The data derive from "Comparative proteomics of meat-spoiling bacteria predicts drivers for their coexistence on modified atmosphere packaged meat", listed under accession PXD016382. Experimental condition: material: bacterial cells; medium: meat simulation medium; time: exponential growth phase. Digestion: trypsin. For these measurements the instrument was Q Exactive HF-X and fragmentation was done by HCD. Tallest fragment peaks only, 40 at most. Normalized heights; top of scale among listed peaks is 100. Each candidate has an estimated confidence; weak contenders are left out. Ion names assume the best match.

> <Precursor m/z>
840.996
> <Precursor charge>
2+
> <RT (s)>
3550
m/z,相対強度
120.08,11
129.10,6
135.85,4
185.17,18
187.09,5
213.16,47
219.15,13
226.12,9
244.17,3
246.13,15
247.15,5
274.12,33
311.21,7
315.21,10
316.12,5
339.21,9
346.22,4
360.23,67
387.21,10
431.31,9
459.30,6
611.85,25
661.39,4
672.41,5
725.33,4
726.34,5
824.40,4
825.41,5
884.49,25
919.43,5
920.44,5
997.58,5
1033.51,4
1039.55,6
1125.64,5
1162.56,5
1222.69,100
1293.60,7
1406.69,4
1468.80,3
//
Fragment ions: y(6) at 672.41, y(8) +PD at 884.49, y(9) +L at 997.58, y(11) +GA at 1125.64, y(12) +P at 1222.69, y(12)^2 at 611.85, y(13)^2 +V at 661.39, b(2) +IV at 213.16, b(3) +F at 360.23, b(4) +V at 459.30, a(2) at 185.17, a(4) at 431.31, internal PGA at 226.12, internal PGAL at 339.21, internal VFV at 346.22, immonium F at 120.08
Sequence: IVFVPGALPDEVAVVR, 0.90
Matched intensity: 67%
Backbone bonds with an ion: 7 of 15
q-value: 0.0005
Precursor neutral mass: 1679.977 Da
Residues the ladder does not order: I1-V2, G6-A7, P9-D10, E11-R16